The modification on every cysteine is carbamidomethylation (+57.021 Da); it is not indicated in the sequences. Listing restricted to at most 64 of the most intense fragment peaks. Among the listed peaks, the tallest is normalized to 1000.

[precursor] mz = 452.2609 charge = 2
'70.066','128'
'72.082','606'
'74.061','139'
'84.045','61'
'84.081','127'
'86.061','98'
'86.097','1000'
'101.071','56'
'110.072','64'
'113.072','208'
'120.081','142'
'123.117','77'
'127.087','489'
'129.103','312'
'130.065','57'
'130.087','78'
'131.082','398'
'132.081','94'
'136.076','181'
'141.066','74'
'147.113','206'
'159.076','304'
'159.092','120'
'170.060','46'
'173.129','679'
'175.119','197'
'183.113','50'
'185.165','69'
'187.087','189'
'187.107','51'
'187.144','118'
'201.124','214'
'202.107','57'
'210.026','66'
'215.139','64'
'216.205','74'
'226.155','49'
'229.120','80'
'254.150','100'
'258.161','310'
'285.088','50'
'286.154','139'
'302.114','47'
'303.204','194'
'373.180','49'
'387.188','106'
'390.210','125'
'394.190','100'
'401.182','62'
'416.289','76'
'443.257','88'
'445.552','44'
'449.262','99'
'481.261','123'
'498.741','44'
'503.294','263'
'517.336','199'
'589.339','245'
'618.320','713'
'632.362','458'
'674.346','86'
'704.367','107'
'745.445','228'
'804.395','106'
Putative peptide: GTLDTIGVK
Posterior probability: 99%
Calculated mass: 902.5073 Da
Explained intensity: 42%
Cleavages seen: 6 of 8
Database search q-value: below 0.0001
Protein: Small ribosomal subunit protein uS12c (rps12, D1J727)
Residues: 100-108
Observed mass: 902.507 Da
Stretches of unproven order: G1-T2, G7-V8
Ions assigned:
147.113 → y1+
303.204 → y3+
416.289 → y4+
517.336 → y5+
632.362 → y6+
745.445 → y7+
159.076 → b2+
387.188 → b4+
129.103 → y1-H2O+
130.087 → y1-NH3+
141.066 → b2-H2O+
254.150 → b3-H2O+
131.082 → a2+
443.257 → prec-H2O++
72.082 → imm. V
74.061 → imm. T
84.081 → imm. K-NH3
86.097 → imm. L/I
Probably mixed in: VWDISQR, 2+, precursor 452.24. Ions: y1+ 175.119, b2+ 286.154, y3+ 390.210, b3+ 401.182, y4+ 503.294, y5+ 618.320

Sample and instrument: The sample was sourced from Ectocarpus siliculosus. The sample: strain: Ec32; material: histones from isolated nuclei; extract: acid-extracted histones, SDS-PAGE gel band, protease digest. Peptides were generated by digestion with trypsin. Instrument: Q Exactive HF-X; fragmentation: HCD.